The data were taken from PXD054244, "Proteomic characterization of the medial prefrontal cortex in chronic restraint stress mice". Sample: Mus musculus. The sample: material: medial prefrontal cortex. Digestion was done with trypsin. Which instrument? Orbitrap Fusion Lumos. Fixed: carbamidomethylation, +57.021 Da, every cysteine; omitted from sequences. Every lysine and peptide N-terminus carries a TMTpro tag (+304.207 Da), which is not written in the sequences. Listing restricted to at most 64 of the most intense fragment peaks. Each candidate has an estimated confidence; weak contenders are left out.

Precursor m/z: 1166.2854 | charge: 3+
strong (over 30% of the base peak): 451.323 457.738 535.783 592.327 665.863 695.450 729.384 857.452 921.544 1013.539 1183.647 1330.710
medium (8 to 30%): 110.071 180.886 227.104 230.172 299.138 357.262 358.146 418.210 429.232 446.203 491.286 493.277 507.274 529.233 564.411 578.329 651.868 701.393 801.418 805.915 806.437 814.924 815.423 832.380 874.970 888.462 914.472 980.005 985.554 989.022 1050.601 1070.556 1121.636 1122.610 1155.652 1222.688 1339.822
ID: GETHQGVGLFPSNFVTADLTAEPEMIK
ID confidence: very high
Other possibilities: none
Mods: only the fixed ones | Chemical formula: C144[13C]14H248N34[15N]4O48S | Calculated mass: 3495.8205 Da | Precursor error: +4.0 ppm | Explained intensity: 81% | Backbone bonds with an ion: 18 of 26 | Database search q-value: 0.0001 | Protein: Signal transducing adapter molecule 1 (Stam, P70297) | Residues: 250-276 | Order not fixed by the main ion series: G1-E2, P11-N13, V15-L19, P23-E24
Peak assignments: H immonium at 110.071 | EP internal at 227.104 | PSN internal at 299.138 | PEM internal at 358.146 | b5^2 at 429.232 | FPSN internal at 446.203 | y1 at 451.323 | b6^2 at 457.738 | b2 at 491.286 | b7^2 at 507.274 | b8^2 at 535.783 | y2 at 564.411 | b3 at 592.327 | b10^2 at 665.863 | y3 at 695.450 | a4 at 701.393 | b4 at 729.384 | b13-H2O^2 at 805.915 | b13^2 at 814.924 | b5 at 857.452 | b14^2 at 888.462 | b6 at 914.472 | y5 at 921.544 | b16-NH3^2 at 980.005 | b7 at 1013.539 | y6 at 1050.601 | b8 at 1070.556 | y7 at 1121.636 | a9 at 1155.652 | b9 at 1183.647 | y8 at 1222.688 | b10 at 1330.710